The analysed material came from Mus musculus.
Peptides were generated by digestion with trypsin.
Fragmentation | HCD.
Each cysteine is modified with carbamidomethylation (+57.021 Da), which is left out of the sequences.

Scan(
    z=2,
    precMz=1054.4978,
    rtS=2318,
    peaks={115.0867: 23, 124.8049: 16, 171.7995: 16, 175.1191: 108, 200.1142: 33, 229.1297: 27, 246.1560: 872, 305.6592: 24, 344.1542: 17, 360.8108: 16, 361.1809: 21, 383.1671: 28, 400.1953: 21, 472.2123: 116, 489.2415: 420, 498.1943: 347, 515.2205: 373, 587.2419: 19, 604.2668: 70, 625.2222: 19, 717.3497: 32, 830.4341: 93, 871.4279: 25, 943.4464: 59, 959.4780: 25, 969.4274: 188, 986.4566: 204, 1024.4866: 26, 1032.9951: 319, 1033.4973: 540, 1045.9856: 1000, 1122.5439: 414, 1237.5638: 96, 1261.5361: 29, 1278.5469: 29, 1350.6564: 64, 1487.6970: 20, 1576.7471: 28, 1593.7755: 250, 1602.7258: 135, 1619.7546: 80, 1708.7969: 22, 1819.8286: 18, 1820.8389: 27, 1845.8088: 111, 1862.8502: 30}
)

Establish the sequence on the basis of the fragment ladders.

A precursor at m/z 1054.4978 with charge 2+ means a neutral mass of 2106.981 Da.

Beginning at water plus a proton (19.018), read the y ions from the C-terminus:
y1 175.1191: +156.1013 = R
y2 246.1560: +71.0369 = A
y3 361.1809: +115.0249 = D
y4 489.2415: +128.0606 = Q
y5 604.2668: +115.0253 = D
y6 717.3497: +113.0829 = L/I
y7 830.4341: +113.0844 = L/I
y8 959.4780: +129.0439 = E
y9 1122.5439: +163.0659 = Y
y10 1237.5638: +115.0199 = D
y11 1350.6564: +113.0926 = L/I
y(n) 1593.7755: +243.1191 = a gap (could be D + K, or G + W, or R + S, in either order)
y(n) 1708.7969: +115.0214 = D
Subtract the last y ion from the whole peptide (MH+): 399.19 = residues left unassigned

The b ions, taken from the N-terminus, build up from a proton (1.007):
b(n) 200.1142: +199.1069 = a gap (could be A + Q, in either order)
b(n) 400.1953: +200.0811 = a gap (could be A + E, in either order)
b(n) 515.2205: +115.0252 = D
b(n) 871.4279: +356.2074 = residues left unassigned
b(n) 986.4566: +115.0287 = D
b(n) 1278.5469: +292.0903 = a gap (could be E + Y, in either order)
b(n) 1619.7546: +341.2077 = residues left unassigned
b(n) 1862.8502: +243.0956 = a gap (could be D + Q, or E + N, or G + W, in either order)
The whole peptide (MH+ - H2O) lies 227.13 above the last b ion, matching a gap (could be A + R, or L/I + N, or Q + V, in either order)

Sequence with mass gaps: [199.1069 Da][200.0811 Da]D[243.1191 Da]LDYELLDQDAR. L stands for leucine or isoleucine, which have the same mass.

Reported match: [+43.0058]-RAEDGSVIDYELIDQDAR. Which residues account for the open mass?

- [+43.0058]-R: calculated 199.107, observed 199.1069
- AE: calculated 200.080, observed 200.0811
- GSV: calculated 243.122, observed 243.1191
Whole peptide: calculated 2106.982 Da, measured 2106.981.

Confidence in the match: high, 90%
Fragment assignments: 175.1191 y1; 200.1142 b1; 229.1297 y2-NH3; 246.1560 y2; 344.1542 y3-NH3; 361.1809 y3; 383.1671 b3-NH3; 400.1953 b3; 472.2123 y4-NH3; 489.2415 y4; 498.1943 b4-NH3; 515.2205 b4; 587.2419 y5-NH3; 604.2668 y5; 717.3497 y6; 830.4341 y7; 871.4279 b8; 959.4780 y8; 969.4274 b9-NH3; 986.4566 b9; 1045.9856 parent-NH3^2; 1122.5439 y9; 1237.5638 y10; 1261.5361 b11-NH3; 1278.5469 b11; 1350.6564 y11; 1487.6970 b13-NH3; 1576.7471 y14-NH3; 1593.7755 y14; 1602.7258 b14-NH3; 1619.7546 b14; 1708.7969 y15; 1819.8286 y16-H2O; 1820.8389 y16-NH3; 1845.8088 b16-NH3; 1862.8502 b16